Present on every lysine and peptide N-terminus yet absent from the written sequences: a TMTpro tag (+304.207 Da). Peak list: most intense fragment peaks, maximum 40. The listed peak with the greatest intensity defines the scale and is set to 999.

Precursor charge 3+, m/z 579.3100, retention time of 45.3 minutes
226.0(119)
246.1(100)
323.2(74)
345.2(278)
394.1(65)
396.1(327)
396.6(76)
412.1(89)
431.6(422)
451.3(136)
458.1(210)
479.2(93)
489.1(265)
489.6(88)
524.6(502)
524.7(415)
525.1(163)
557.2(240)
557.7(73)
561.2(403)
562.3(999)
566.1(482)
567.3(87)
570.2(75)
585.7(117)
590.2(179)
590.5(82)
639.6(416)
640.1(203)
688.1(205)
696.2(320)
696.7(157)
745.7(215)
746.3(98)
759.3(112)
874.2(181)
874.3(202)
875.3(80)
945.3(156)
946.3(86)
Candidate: NM[Oxidation]PQADAMVLVAR
Match confidence: 99%
Chemical formula: C67[13C]7H127N19[15N]2O22S2
Matched intensity: 55%
Cleavages seen: 9 of 12
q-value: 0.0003
Species: Homo sapiens
Measured neutral mass: 1734.908 Da
Order not fixed by the main ion series: N1-M2, P3-Q4, A12-R13
Ions assigned:
246.1: y2
345.2: y3 or y6^2
396.1: b4^2
431.6: b5^2
458.1: y4
489.1: b6^2
524.6: b7^2
557.2: y5
566.1: b2
585.7: y11^2
590.2: b8^2
639.6: b9^2
696.2: b10^2
745.7: b11^2
759.3: y7
874.3: y8
875.3: y8 13C
945.3: y9
946.3: y9 13C

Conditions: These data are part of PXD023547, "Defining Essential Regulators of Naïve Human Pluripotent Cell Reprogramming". The material is from Homo sapiens. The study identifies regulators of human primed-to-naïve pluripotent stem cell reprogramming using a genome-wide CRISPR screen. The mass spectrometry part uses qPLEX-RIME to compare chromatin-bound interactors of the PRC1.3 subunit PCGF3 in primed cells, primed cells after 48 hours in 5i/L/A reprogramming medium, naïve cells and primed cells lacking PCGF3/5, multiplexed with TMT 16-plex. Sample conditions: material: pluripotent stem cell chromatin; extract: anti-PCGF3+5 chromatin immunoprecipitation (RIME). Digestion protease: trypsin. These are CID spectra acquired on Orbitrap Fusion Lumos. MS2 resolution: low (0.5 m/z tolerance).